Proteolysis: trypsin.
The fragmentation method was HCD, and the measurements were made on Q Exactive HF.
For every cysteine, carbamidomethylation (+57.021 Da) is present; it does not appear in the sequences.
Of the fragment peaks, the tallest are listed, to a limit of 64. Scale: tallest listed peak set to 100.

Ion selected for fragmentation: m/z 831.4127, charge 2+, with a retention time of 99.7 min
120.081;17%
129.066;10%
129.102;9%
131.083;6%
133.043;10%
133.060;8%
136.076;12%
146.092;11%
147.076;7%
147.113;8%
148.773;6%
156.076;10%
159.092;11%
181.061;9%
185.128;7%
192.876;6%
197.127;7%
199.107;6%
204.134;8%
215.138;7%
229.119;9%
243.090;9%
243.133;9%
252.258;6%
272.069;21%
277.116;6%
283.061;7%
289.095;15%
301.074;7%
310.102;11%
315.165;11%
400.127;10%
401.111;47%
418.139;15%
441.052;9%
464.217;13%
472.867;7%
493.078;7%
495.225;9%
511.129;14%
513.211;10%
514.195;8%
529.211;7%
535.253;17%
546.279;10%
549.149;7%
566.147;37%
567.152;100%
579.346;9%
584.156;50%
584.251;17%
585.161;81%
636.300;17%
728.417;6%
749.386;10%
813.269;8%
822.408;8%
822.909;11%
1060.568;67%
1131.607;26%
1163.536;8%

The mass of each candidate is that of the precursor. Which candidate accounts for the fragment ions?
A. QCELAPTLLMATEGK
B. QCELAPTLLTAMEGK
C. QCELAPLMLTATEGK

QCELAPTLLTAMEGK, candidate B. Series b and y, matched ions: 8 for A, 10 for B and 6 for C.

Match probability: 99%
Fragment ions: 147.11 -> y1; 204.13 -> y2; 464.22 -> y4; 535.25 -> y5; 636.30 -> y6; 749.39 -> y7; 1060.57 -> y10; 1131.61 -> y11; 289.10 -> b2; 418.14 -> b3; 129.10 -> y1-H2O; 315.17 -> y3-H2O; 272.07 -> b2-NH3; 400.13 -> b3-H2O; 401.11 -> b3-NH3; 513.21 -> b4-H2O; 514.20 -> b4-NH3; 584.25 -> b5-H2O; 822.41 -> precursor-H2O++; 133.04 -> immonium C(cam); 822.91 -> precursor-H2O++ isotope